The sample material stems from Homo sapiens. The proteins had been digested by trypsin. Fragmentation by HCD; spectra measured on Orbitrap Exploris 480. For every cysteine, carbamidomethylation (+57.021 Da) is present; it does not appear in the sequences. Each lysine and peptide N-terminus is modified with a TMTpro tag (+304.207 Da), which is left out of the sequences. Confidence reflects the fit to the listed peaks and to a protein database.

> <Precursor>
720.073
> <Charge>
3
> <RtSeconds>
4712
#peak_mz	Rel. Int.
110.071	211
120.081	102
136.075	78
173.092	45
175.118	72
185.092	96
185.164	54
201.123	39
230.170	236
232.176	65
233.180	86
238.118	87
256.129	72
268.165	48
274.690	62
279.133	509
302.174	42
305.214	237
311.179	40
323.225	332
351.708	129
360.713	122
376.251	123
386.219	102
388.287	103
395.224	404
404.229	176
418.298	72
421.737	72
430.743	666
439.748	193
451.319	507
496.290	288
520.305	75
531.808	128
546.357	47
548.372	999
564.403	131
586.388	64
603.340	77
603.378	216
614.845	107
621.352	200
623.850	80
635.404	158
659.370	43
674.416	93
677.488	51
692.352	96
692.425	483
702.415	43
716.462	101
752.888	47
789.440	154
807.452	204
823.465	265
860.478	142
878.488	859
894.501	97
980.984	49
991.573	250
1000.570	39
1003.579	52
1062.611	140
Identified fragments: 451.319 y(1); 548.372 y(2); 274.690 y(2)^2; 635.404 y(3); 692.425 y(4); 823.465 y(5); 894.501 y(6); 520.305 b(2); 621.352 b(3); 807.452 b(5); 878.488 b(6); 991.573 b(7); 1062.611 b(8); 674.416 y(4)-H2O; 603.340 b(3)-H2O; 702.415 b(4)-H2O; 789.440 b(5)-H2O; 860.478 b(6)-H2O; 173.092 int AT; 185.092 int SP; 201.123 int TV; 305.214 tag ion
Sequence: SQTVSAIATTAMGSPK
Certainty: confident, 99%
Modified residues: only the fixed ones; Matched intensity: 48%; Backbone bonds with an ion: 12 of 15; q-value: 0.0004; Measured neutral mass: 2157.197 Da; Residues the ladder does not order: S1-Q2, V4-S5